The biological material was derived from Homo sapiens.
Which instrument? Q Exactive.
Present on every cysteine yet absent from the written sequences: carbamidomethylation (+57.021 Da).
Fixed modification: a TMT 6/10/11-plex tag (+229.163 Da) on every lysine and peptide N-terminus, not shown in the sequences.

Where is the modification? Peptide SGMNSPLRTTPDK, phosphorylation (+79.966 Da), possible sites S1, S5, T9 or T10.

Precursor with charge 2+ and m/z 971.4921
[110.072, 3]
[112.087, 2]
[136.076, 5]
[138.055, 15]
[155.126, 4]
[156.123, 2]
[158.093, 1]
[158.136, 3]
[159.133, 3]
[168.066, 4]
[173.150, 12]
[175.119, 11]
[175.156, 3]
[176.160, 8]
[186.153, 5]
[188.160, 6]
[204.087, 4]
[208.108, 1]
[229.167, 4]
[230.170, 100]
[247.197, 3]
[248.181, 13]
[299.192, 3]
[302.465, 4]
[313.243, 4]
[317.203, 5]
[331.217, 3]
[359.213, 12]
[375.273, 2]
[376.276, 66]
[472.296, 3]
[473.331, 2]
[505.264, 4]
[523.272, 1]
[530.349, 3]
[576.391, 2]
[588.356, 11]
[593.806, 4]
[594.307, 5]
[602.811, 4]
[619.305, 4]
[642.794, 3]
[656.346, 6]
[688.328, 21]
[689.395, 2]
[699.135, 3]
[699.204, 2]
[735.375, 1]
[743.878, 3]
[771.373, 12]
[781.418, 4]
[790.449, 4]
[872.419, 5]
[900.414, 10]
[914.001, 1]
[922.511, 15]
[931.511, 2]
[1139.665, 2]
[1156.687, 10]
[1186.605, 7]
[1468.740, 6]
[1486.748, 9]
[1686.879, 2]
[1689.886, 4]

S5 is the modified position, so the peptide reads SGMNS[Phospho]PLRTTPDK. Ion evidence (b1 at 317.203, b3 at 505.264 and b4 at 619.305) fits S5, not S1. Fits S5, not T9: y5 at 790.449 and y8 at 1156.687. Fits S5, not T10: y5 at 790.449 and y8 at 1156.687.

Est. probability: 0.99
Fragment annotation: y1 (376.276), y3 (588.356), y5 (790.449), y8 (1156.687), b1 (317.203), b3 (505.264), b4 (619.305), y8-NH3 (1139.665), b5-H3PO4 (688.328), b12-H3PO4 (1468.740), precursor-H3PO4++ (922.511), R-NH3 immonium (112.087), whole tag (230.170)